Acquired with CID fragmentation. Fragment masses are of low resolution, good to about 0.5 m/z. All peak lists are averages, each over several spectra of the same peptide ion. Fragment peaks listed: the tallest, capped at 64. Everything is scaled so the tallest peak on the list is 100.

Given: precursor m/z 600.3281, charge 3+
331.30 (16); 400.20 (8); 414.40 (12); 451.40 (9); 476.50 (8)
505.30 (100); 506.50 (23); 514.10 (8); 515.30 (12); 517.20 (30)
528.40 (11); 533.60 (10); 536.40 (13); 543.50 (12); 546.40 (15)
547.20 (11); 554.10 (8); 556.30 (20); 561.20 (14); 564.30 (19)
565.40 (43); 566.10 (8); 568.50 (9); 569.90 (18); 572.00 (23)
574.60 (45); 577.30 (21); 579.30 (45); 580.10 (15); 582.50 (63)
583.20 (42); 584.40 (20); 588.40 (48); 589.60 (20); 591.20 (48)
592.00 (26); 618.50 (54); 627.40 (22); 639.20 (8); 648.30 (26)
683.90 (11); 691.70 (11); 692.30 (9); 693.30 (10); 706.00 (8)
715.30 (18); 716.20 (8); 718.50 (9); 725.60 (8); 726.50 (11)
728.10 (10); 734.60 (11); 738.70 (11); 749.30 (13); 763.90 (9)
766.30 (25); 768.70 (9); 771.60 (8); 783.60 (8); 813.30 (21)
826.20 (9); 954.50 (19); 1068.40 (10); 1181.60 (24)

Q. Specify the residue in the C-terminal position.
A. Residue: arginine (R).

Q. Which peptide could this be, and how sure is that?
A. ATIFLGYTSNLISSGVR
Probability correct: 0.99

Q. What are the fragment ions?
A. 331.30 = y(3) +GVR, 505.30 = y(5) +SS, 618.50 = y(6) +I, 517.20 = y(10) 2+, 627.40 = y(12) 2+ +GY, 683.90 = y(13) 2+ +L, 546.40 = b(5), 954.50 = b(9), 1181.60 = b(11) +NL, 591.20 = b(11) 2+, 691.70 = b(13) 2+ +IS, 400.20 = y(4)-H2O, 582.50 = b(11)-H2O 2+

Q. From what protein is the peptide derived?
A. Probable deoxyhypusine synthase (SPBC1271.04c, O94337), residues 88 to 104.